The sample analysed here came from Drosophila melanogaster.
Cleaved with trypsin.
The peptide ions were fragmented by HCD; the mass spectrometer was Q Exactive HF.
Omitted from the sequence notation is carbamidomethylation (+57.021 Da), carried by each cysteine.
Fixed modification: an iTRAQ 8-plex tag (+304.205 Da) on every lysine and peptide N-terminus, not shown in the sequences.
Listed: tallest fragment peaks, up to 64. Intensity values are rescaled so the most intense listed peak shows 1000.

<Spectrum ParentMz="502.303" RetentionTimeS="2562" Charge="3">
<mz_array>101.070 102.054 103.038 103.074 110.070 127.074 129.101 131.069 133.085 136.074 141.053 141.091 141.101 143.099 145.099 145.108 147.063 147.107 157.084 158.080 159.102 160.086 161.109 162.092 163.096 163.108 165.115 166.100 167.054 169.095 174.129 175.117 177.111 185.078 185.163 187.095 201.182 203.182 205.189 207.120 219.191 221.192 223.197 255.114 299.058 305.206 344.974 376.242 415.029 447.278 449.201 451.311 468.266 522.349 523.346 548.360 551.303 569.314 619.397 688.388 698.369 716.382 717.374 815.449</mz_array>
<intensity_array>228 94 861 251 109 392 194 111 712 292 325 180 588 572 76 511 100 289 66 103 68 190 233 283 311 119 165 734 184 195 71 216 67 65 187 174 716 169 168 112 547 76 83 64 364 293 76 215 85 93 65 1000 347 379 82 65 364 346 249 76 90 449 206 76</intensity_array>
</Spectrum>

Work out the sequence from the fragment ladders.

The precursor ion (m/z 502.303, charge 3+) has a neutral mass of 1503.887 Da.

y series (read from the C-terminus; start 19.018, water plus a proton):
y1 451.311: +432.293 = K(+304.21)
y2 522.349: +71.038 = A
y3 619.397: +97.048 = P
Difference between MH+ and the last y ion: 885.50 = unidentified residues

b series | from N-terminus | start H+ (1.007):
b1 468.266: +467.259 = Y with the terminal +304.21
b2 569.314: +101.048 = T
b3 716.382: +147.068 = F
b4 815.449: +99.067 = V

From b 815.449, y 619.397 and the neutral mass: 71.06 = A

The matched peptide reads YTFVAPAK and has a calculated mass of 1503.891 Da.

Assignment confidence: very strong
Assigned peaks: {"y1": 451.311, "y2": 522.349, "y3": 619.397, "b1": 468.266, "b2": 569.314, "b3": 716.382, "b4": 815.449, "b2-H2O": 551.303, "b3-H2O": 698.369, "a3": 688.388, "Y immonium": 136.074, "tag ion": 305.206}